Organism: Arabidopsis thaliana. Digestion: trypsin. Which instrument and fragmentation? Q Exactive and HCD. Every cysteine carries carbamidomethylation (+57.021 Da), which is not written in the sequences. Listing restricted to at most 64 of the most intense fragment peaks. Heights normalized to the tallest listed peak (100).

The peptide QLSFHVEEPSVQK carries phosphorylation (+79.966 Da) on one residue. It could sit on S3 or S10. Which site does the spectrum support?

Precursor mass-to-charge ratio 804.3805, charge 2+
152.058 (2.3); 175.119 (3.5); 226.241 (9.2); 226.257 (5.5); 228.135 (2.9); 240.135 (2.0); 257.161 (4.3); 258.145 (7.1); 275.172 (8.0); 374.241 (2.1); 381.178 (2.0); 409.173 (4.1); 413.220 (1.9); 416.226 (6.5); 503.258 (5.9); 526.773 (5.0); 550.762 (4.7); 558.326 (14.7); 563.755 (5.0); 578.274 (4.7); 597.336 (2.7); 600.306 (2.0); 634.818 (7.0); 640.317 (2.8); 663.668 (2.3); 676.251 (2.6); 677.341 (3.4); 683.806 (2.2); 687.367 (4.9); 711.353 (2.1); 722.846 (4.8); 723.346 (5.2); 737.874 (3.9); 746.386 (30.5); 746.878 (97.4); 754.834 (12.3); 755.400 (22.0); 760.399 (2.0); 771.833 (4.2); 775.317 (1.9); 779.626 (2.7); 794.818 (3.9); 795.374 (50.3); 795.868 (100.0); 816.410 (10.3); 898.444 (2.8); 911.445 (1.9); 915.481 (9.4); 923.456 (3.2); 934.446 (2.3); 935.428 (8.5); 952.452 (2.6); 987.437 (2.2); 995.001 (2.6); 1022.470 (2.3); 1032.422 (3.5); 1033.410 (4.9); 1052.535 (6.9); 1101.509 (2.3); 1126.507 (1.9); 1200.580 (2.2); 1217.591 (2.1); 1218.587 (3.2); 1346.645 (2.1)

The modified site is S3, giving QLS[+79.9663]FHVEEPSVQK. S3 accounts for y5 at 558.326, y7 at 816.410 and y8 at 915.481, which S10 cannot do.

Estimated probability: 0.99
Fragment ions: 228.135: internal-VQ; 257.161: y2-H2O; 258.145: y2-NH3; 275.172: y2; 374.241: y3; 526.773: y9^2+; 558.326: y5; 600.306: y10^2+; 634.818: y11-H3PO4^2+; 676.251: b5-NH3; 683.806: y11^2+; 687.367: y6; 775.317: b6-NH3; 795.374: precursor-H2O^2+; 795.868: precursor-NH3^2+; 816.410: y7; 898.444: y8-NH3; 915.481: y8; 952.452: b8-H3PO4; 1032.422: b8-H2O; 1033.410: b8-NH3; 1052.535: y9